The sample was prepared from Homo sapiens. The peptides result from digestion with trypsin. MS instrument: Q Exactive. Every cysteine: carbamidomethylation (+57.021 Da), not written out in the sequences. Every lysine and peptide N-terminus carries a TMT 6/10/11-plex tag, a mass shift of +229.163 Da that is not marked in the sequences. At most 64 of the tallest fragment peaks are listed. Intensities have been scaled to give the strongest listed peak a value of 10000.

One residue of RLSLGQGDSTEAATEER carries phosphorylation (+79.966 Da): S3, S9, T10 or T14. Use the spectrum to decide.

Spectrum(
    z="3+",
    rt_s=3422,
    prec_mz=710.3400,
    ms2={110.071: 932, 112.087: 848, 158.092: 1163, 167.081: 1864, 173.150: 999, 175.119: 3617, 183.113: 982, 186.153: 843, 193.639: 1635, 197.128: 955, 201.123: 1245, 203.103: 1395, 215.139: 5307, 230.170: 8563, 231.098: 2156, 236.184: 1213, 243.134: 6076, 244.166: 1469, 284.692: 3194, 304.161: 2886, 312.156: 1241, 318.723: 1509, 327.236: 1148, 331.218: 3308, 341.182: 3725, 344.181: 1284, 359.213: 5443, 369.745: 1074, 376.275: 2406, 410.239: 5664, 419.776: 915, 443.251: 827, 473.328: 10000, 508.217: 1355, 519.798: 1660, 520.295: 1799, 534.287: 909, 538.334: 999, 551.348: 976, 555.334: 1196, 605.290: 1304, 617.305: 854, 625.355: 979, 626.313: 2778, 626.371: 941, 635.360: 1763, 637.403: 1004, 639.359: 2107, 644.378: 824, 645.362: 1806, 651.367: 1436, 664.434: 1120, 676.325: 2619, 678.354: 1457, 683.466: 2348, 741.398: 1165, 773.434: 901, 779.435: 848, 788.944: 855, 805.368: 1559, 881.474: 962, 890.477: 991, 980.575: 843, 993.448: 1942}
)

b4 at 779.435 and y9 at 993.448 can be explained by S3 but not by S9. Ion evidence (b4 at 779.435 and y9 at 993.448) fits S3, not T10. Ion evidence (y6 at 676.325, y7 at 805.368 and y9 at 993.448) fits S3, not T14. With the modification at S3, the peptide reads RLS[+79.9663]LGQGDSTEAATEER.

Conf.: very strong
Fragment ions:
175.12 y1 +R
304.16 y2 +E
605.29 y5 +ATE
676.33 y6 +A
805.37 y7 +E
993.45 y9 +ST
193.64 b1++ +R
779.44 b4 +LS[+79.9663]L
158.09 y1-NH3
284.69 b3-H3PO4++
369.75 b5-H3PO4++
519.80 b8-H3PO4++
678.35 b11-H3PO4++
112.09 immonium R-NH3
230.17 tag ion
520.30 b8-H3PO4++ M+1